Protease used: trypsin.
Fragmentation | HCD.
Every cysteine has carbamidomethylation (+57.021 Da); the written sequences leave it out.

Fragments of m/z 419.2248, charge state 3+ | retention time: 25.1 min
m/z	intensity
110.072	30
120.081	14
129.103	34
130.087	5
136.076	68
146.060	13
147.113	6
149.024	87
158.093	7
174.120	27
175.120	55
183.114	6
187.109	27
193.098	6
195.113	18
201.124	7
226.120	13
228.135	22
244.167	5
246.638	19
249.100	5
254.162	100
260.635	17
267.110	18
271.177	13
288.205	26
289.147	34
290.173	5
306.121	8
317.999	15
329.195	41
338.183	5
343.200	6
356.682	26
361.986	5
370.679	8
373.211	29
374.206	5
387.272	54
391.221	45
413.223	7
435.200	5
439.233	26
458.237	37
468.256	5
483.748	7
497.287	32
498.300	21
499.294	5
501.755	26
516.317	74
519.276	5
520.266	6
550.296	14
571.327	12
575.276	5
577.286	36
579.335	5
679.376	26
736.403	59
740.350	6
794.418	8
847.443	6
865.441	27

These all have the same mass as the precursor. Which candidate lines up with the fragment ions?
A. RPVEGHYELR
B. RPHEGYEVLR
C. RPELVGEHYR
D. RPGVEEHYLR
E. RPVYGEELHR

Choice B (RPHEGYEVLR). Totals of matched b and y ions: 4 for A, 17 for B, 5 for C, 4 for D and 3 for E.

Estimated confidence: 0.99
Matched peaks: 175.12 -> y(1) | 288.21 -> y(2) | 387.27 -> y(3) | 516.32 -> y(4) | 679.38 -> y(5) | 736.40 -> y(6) | 865.44 -> y(7) | 501.76 -> y(8)++ | 254.16 -> b(2) | 391.22 -> b(3) | 520.27 -> b(4) | 260.64 -> b(4)++ | 577.29 -> b(5) | 289.15 -> b(5)++ | 740.35 -> b(6) | 370.68 -> b(6)++ | 435.20 -> b(7)++ | 158.09 -> y(1)-NH3 | 271.18 -> y(2)-NH3 | 498.30 -> y(4)-H2O | 499.29 -> y(4)-NH3 | 373.21 -> b(3)-H2O | 187.11 -> b(3)-H2O++ | 413.22 -> precursor-H2O+++ | 249.10 -> int. HE-H2O | 267.11 -> int. HE | 110.07 -> H immonium | 136.08 -> Y immonium